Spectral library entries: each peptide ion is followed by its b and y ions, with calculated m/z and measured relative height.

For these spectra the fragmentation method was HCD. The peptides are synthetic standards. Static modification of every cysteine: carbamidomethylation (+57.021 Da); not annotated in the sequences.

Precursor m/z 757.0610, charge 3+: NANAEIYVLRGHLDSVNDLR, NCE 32
175.1190 12 y1
186.0873 44 b2
288.2030 100 y2
300.1302 14 b3
371.1674 13 b4
403.2299 1 y3
500.2100 5 b5
517.2729 2 y4
613.2940 1 b6
616.3413 2 y5
641.3365 5 y11 2+
697.8786 10 y12 2+
703.3734 30 y6
726.3913 1 b13 2+
747.4128 14 y13 2+
818.4003 11 y7
828.9445 59 y14 2+
885.4865 51 y15 2+
931.4843 7 y8
950.0078 41 y16 2+
985.5264 40 y17 2+
1042.5479 41 y18 2+
1048.0320 3 b19 2+
1068.5432 3 y9
1078.0664 4 y19 2+
1125.5647 7 y10

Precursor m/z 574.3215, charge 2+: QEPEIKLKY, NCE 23
182.0812 34 y1
258.1085 56 b2
310.1761 11 y2
423.2602 4 y3
445.7709 52 y7 2+
483.7846 11 b8 2+
510.2922 1 y8 2+
551.3552 11 y4
597.2878 3 b5
664.4392 7 y5
793.4818 3 y6
838.4669 4 b7
890.5346 100 y7
1019.5771 1 y8

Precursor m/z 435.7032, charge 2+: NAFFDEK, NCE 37
147.1128 53 y1
186.0873 28 b2
276.1554 100 y2
333.1557 9 b3
343.1632 1 y5 2+
391.1823 63 y3
538.2507 80 y4
685.3192 23 y5
756.3563 7 y6

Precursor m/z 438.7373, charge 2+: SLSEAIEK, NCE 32
147.1128 12 y1
201.1234 24 b2
276.1554 29 y2
389.2395 12 y3
460.2766 23 y4
589.3192 7 y5
676.3512 100 y6
789.4352 3 y7

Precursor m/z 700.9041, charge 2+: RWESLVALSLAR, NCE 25
175.1190 100 y1
246.1561 6 y2
343.1877 9 b2
421.7296 9 b7 2+
446.2722 8 y4
472.2303 76 b3
521.7877 16 b9 2+
559.2623 9 b4
559.3562 11 y5
613.8482 10 b11 2+
630.3933 13 y6
729.4617 17 y7
771.4148 24 b6
842.4519 19 b7
929.5778 79 y9
955.5359 30 b8
1042.5680 20 b9
1058.6205 12 y10
1155.6521 22 b10
1226.6892 62 b11
1244.6997 98 y11

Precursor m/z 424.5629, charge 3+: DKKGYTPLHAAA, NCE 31
161.0921 36 y2
244.1292 10 b2
290.1661 55 y6 2+
296.6581 6 b5 2+
340.6899 8 y7 2+
347.1819 10 b6 2+
369.1881 51 y4
372.2242 9 b3
395.7083 9 b7 2+
429.2456 13 b4
452.2504 51 b8 2+
482.2722 19 y5
520.7798 79 b9 2+
556.2984 21 b10 2+
579.3250 100 y6
591.8170 5 b11 2+
592.3090 17 b5
680.3726 5 y7
693.3566 16 b6
903.4935 16 b8

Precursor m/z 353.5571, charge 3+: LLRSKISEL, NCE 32
132.1019 87 y1
227.1754 9 b2
299.7054 9 b5 2+
356.2474 14 b6 2+
383.2765 20 b3
399.7634 12 b7 2+
416.7480 12 y7 2+
464.2847 25 b8 2+
470.3085 24 b4
473.2900 16 y8 2+
598.4035 100 b5
711.4875 14 b6

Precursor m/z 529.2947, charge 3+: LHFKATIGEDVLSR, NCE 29
175.1190 11 y1
251.1503 73 b2
262.1510 19 y2
349.7029 11 b6 2+
375.2350 51 y3
398.2187 11 b3
406.2449 11 b7 2+
444.7429 5 y8 2+
474.3035 35 y4
499.2769 11 b9 2+
526.3137 3 b4
556.7904 27 b10 2+
589.3304 62 y5
594.8328 16 y11 2+
597.3508 8 b5
606.3246 5 b11 2+
668.3670 78 y12 2+
698.3984 14 b6
718.3730 22 y6
736.8964 14 y13 2+
775.3945 100 y7
811.4825 5 b7
868.5040 3 b8
888.4785 11 y8
989.5262 8 y9
1060.5634 14 y10
1112.5735 3 b10